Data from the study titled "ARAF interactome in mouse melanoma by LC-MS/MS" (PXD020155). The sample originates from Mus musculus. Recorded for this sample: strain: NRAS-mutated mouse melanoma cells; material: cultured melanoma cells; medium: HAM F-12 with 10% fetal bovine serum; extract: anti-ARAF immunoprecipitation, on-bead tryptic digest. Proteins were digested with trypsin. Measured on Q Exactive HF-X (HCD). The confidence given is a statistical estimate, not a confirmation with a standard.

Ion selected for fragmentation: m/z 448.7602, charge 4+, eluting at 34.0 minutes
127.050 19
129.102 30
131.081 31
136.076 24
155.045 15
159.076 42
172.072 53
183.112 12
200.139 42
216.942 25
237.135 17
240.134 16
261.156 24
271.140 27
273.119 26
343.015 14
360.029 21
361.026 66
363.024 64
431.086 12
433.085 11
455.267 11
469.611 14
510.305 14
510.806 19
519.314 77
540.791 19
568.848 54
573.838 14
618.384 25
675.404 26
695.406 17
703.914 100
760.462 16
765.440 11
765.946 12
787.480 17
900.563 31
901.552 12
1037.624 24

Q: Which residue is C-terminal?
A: K (lysine).

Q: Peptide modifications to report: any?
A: None to report.

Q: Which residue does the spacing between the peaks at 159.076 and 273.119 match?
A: The gap amounts to 114.043; the matching residue is asparagine (N) at residue mass 114.043.

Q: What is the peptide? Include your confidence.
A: TGNLGNVVHIERLKNK
Confidence: 99%

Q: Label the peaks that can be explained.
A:
* 703.914 = y12^2
* 519.314 = y8^2
* 568.848 = y9^2
* 172.072 = int(GN)
* 159.076 = b2
* 131.081 = y2^2
* 900.563 = y7
* 129.102 = y1-H2O
* 271.140 = int(GNV)
* 675.404 = y11^2
* 273.119 = b3
* 618.384 = y10^2
* 1037.624 = y8
* 261.156 = y2
* 510.806 = y8-NH3^2
* 237.135 = int(VH)
* 787.480 = y6
* 695.406 = y12-NH3^2
* 760.462 = y13^2
* 469.611 = y12^3
* 510.305 = y8-H2O^2

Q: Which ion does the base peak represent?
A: It is y12^2 at m/z 703.914: the last 12 residues (GNVVHIERLKNK), charge 2+.

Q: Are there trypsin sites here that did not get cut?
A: 2 missed: after R12 and K14.

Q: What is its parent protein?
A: Ribosomal protein eL22-like 1 (Rpl22l1, Q9D7S7), residues 48 to 63.

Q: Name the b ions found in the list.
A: b2 and b3.